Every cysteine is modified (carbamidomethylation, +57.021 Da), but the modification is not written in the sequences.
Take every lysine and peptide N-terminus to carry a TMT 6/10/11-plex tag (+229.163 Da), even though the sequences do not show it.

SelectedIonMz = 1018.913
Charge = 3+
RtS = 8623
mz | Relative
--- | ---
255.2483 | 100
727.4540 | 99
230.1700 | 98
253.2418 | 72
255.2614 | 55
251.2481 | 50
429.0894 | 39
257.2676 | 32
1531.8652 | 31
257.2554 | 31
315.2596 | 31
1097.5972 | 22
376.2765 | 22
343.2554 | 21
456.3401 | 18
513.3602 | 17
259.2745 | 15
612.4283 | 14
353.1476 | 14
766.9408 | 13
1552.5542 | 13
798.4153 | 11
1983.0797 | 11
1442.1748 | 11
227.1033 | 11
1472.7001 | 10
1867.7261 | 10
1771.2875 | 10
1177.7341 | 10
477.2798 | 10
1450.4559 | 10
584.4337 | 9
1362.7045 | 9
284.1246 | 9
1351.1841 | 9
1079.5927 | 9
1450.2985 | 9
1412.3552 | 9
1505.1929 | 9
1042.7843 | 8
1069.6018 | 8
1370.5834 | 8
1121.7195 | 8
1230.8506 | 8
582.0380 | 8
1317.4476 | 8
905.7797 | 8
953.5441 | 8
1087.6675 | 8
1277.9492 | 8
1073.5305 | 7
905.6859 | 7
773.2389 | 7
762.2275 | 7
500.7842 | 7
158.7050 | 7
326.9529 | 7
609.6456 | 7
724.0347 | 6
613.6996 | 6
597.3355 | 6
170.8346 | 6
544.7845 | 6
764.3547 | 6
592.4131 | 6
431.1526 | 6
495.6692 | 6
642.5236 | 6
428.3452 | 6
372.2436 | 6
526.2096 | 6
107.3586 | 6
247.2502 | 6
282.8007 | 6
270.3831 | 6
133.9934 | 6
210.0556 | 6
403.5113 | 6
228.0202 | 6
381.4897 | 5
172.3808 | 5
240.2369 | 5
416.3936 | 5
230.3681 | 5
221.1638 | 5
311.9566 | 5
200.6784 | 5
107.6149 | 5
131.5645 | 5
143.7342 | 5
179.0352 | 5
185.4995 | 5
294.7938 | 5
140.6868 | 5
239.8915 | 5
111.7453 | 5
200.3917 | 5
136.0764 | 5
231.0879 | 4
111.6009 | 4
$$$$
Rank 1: IIGVDPEGSILAEPEEINKTDK
Certainty: 0.90
Competing matches: none found
Chemical formula: C127[13C]12H231N28[15N]3O44
Theoretical neutral mass: 3053.7105 Da
Matched intensity: 31%
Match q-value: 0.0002
Organism: Cyprinodon variegatus
Neutral mass: 3053.717 Da
Order not shown by the fragments: P6-E7, G8-S9, I10-E13, P14-D21
Marked peaks: 230.1700 = intact tag | 284.1246 = internal-PEG | 315.2596 = a1 | 343.2554 = b1 | 376.2765 = y1 | 428.3452 = a2 | 456.3401 = b2 | 513.3602 = b3 | 584.4337 = a4 | 612.4283 = b4 | 727.4540 = b5 | 953.5441 = b7 | 1079.5927 = b9-H2O | 1097.5972 = b9 | 1531.8652 = y9

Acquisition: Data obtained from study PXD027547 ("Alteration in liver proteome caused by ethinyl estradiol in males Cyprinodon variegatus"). The sample was taken from Cyprinodon variegatus. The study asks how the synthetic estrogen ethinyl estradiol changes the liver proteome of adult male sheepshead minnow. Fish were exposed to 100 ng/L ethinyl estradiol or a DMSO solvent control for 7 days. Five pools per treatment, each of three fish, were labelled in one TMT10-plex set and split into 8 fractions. Recorded for this sample: run type: fraction series; material: liver; sex: male; TMT mix: 5 ethinyl estradiol 100 ng/L pools and 5 solvent control (DMSO) pools; time: 7 days exposure. The proteins were cleaved with trypsin. The peptides were measured on LTQ Orbitrap Elite.